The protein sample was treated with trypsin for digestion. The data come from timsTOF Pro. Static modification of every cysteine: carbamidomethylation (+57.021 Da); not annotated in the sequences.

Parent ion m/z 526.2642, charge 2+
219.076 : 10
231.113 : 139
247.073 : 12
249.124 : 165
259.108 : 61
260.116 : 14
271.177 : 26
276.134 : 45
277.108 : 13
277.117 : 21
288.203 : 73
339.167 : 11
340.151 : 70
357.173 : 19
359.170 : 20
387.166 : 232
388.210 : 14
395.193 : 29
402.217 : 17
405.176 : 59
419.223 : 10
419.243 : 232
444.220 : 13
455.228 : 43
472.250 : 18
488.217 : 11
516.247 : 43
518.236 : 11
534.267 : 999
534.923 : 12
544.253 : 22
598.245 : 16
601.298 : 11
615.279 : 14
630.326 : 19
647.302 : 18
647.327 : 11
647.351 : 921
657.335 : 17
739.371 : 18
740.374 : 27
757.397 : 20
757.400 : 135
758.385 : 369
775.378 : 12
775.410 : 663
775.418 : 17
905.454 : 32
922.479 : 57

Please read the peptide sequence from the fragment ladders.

The precursor ion at m/z 526.2642 carries charge 2+, so its neutral mass is 1050.514 Da.

y series, read from the C-terminus, starting from water plus a proton (19.018):
y2 288.203: +269.185 = possibly L/I + R (order not shown)
y3 419.243: +131.040 = M
y4 534.267: +115.024 = D
y5 647.351: +113.084 = L/I
y6 775.410: +128.059 = Q
y7 922.479: +147.069 = F
Between the last y ion and the whole peptide (MH+): 129.04 = E

Here is the b series, read from the N-terminus and starting from a proton (1.007):
b2 277.117: +276.110 = possibly E + F (order not shown)
b3 405.176: +128.059 = Q

That gives EFQLDM{269.185}; these steps do not settle the rest. Mass does not tell L from I, so L stands for either.

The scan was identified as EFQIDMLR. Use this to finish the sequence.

269.185: LR, 269.185 by calculation
The whole peptide comes to 1050.517 Da, against 1050.514 measured.

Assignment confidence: confident, 99%
Identified fragments: 247.073 internal DM, 249.124 a2, 259.108 b2-H2O, 271.177 y2-NH3, 276.134 internal FQ, 277.117 b2, 288.203 y2, 387.166 b3-H2O, 388.210 y6(2+), 402.217 y3-NH3, 405.176 b3, 419.243 y3, 488.217 internal QIDM, 534.267 y4, 615.279 b5-H2O, 630.326 y5-NH3, 647.351 y5, 757.400 y6-H2O, 758.385 y6-NH3, 775.410 y6, 905.454 y7-NH3, 922.479 y7